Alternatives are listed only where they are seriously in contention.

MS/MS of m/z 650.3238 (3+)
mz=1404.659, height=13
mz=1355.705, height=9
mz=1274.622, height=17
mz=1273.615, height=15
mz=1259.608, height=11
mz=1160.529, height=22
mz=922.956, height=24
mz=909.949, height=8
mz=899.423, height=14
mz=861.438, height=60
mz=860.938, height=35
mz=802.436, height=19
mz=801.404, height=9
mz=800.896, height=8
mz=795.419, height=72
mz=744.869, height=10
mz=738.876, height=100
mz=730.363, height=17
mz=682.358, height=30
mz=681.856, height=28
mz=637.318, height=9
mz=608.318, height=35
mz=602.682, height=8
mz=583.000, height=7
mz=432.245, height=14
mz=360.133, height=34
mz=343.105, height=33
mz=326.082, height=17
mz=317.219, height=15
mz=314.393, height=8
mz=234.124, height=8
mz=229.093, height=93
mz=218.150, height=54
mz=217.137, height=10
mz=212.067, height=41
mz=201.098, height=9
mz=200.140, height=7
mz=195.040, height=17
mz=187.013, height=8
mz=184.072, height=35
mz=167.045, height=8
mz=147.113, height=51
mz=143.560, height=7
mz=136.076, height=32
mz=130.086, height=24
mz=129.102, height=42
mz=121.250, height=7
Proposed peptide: NNMLNFGAREPTATDVAK, probability 99%
Modified residues: none; Formula: C82H133N25O28S; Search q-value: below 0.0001; Protein match: CCR4-NOT transcription complex subunit 1 (LOC113504324, A0A7E5WNX7); Residues: 278-295; Protein's organism: Trichoplusia ni
Explained peaks: {"738.88": "y14(2+)", "229.09": "b2", "795.42": "y15(2+)", "861.44": "y16(2+)+i", "218.15": "y2", "147.11": "y1", "129.10": "y1-18", "212.07": "b2-17", "860.94": "y16(2+)", "608.32": "y12(2+)", "360.13": "b3", "343.11": "b3-17", "682.36": "y13(2+)+i", "681.86": "y13(2+)", "130.09": "y1-17", "802.44": "y8", "730.36": "y14-17(2+)", "317.22": "y3", "432.25": "y4", "201.10": "a2", "200.14": "y2-18"}

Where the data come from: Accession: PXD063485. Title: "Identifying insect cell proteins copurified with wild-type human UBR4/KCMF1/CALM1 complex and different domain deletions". The sample analysed here came from Trichoplusia ni. Recorded for this sample: strain: High Five cells; material: purified recombinant human UBR4/KCMF1/CALM1 complex with copurified insect proteins; extract: HisTrap affinity and size-exclusion purification. Digest: trypsin. Measured on Orbitrap Exploris 480 (HCD).